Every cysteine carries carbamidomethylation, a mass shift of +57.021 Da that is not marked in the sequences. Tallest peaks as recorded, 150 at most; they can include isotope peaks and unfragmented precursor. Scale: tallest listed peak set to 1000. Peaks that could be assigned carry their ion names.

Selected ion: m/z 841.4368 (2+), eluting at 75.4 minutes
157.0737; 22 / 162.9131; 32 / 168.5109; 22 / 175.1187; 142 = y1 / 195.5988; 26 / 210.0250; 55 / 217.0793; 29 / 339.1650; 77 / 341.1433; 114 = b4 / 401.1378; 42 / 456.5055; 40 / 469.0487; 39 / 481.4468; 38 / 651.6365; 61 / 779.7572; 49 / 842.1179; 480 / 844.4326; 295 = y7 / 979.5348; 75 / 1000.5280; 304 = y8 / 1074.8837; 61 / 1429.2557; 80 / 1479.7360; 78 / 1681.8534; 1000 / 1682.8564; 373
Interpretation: (pyro)-QASALIDRPAPQFER (prob. 90%)
Modifications: cyclisation to pyroglutamate on the N-terminus | Elemental formula: C74H116N22O23 | Calculated monoisotopic mass: 1680.8584 Da | Mass error: +0.4 ppm | Bond coverage: 4 of 14 | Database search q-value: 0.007

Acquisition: Tissue lysis, acetone precipitation, reduction and alkylation, trypsin digestion, ZipTip C18 cleanup; nano-LC on a 50 cm PepMap C18 column with a Q Exactive, data-dependent top-10 HCD, label-free quantification. Sample conditions: organism: Carassius carassius. Proteolysis: trypsin. Run on Q Exactive.